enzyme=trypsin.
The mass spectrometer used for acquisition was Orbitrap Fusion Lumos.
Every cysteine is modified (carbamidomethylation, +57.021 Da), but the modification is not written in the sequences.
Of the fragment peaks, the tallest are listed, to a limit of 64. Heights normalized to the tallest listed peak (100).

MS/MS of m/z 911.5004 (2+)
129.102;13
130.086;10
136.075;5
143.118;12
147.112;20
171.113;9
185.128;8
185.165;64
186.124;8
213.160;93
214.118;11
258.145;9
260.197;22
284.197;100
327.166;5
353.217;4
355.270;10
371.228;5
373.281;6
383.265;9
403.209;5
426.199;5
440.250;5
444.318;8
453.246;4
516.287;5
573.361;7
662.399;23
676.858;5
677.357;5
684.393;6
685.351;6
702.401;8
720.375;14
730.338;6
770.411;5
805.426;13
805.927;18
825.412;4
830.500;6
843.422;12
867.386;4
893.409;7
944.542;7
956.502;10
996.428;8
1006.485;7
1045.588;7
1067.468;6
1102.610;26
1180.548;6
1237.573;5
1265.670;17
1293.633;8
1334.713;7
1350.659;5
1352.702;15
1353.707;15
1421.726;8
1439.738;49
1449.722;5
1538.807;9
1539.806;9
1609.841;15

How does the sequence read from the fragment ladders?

The 2+ precursor ion, m/z 911.5004, has neutral mass 1820.986 Da.

Stepping through the y ions from the C-terminus, beginning from water plus a proton (19.018):
y1 147.112: +128.094 = K
y2 260.197: +113.085 = L/I
y3 373.281: +113.084 = L/I
y4 444.318: +71.037 = A
y5 573.361: +129.043 = E
y6 702.401: +129.040 = E
y7 830.500: +128.099 = K
y8 944.542: +114.042 = N
y9 1045.588: +101.046 = T
y10 1102.610: +57.022 = G
y11 1265.670: +163.060 = Y
y12 1352.702: +87.032 = S
y13 1439.738: +87.036 = S
y14 1538.807: +99.069 = V
y15 1609.841: +71.034 = A
From the last y ion to the whole peptide (MH+): 212.15 = a gap that could be L/I + V

b ladder from the N-terminus, baseline proton = 1.007:
b2 213.160: +212.153 = a gap that could be L/I + V
b3 284.197: +71.037 = A
b4 383.265: +99.068 = V
b(n) 1449.722: +1066.457 = residues left unassigned
Step from the final b ion to the whole peptide (MH+ - H2O): 354.26 = residues left unassigned

These singly charged ions give only part of the sequence: [gap 212.153]AVSSYGTNKEEALLK. Any L could be I.

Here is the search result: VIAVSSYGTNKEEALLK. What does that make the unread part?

212.153: VI, 212.152 by calculation
Whole peptide: calculated 1820.988 Da, measured 1820.986.

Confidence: 0.99
Assigned peaks: 147.112 y_1, 260.197 y_2, 373.281 y_3, 444.318 y_4, 573.361 y_5, 702.401 y_6, 830.500 y_7, 944.542 y_8, 1045.588 y_9, 1102.610 y_10, 1265.670 y_11, 1352.702 y_12, 676.858 y_12^2+, 1439.738 y_13, 720.375 y_13^2+, 1538.807 y_14, 1609.841 y_15, 805.426 y_15^2+, 213.160 b_2, 284.197 b_3, 383.265 b_4, 1449.722 b_14, 129.102 y_1-H2O, 130.086 y_1-NH3, 355.270 y_3-H2O, 684.393 y_6-H2O, 1421.726 y_13-H2O, 185.165 a_2, 143.118 internal AV-CO, 171.113 internal AV, 185.128 internal IA, 258.145 internal KE, 371.228 internal IAVS, 136.075 imm. Y, 677.357 y_12^2+ isotope, 805.927 y_15^2+ isotope, 1353.707 y_12 isotope, 1539.806 y_14 isotope